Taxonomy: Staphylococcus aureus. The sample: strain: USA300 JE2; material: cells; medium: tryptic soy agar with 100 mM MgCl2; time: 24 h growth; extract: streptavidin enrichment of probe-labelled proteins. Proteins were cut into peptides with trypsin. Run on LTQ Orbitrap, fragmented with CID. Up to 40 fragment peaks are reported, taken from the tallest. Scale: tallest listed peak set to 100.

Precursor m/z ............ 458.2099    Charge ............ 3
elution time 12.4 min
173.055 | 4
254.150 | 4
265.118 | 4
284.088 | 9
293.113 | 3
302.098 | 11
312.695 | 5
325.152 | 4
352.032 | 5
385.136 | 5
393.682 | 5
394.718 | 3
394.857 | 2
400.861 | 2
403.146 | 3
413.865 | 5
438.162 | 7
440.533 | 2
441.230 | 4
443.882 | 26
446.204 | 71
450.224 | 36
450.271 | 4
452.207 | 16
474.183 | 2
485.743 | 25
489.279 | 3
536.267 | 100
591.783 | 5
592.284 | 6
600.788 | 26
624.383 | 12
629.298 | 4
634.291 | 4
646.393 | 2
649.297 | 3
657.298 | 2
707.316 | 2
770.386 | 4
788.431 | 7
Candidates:
  DGETALHPSC(cam)SAK (prob. 0.99)
PTMs: carbamidomethylation on C10
Precursor mass error: -0.7 ppm
Intensity explained: 60%
Bond coverage: 7 of 12
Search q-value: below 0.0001
From protein: Oxygen-dependent choline dehydrogenase (betA, P60336)
Order taken from the database: P8-K13
Peaks accounted for: y10++ at 536.267, y8++ at 450.224, y11++ at 600.788, y9++ at 485.743, p-H2O+++ at 452.207, b3+ at 302.098, b3-H2O+ at 284.088, y11-H2O++ isotope at 592.284, y7++ at 393.682, y11-H2O++ at 591.783, b4-H2O+ at 385.136, y6++ at 325.152, b2+ at 173.055, y12++ at 629.298, y6+ at 649.297, b4+ at 403.146, y11+++ at 400.861, b5+ at 474.183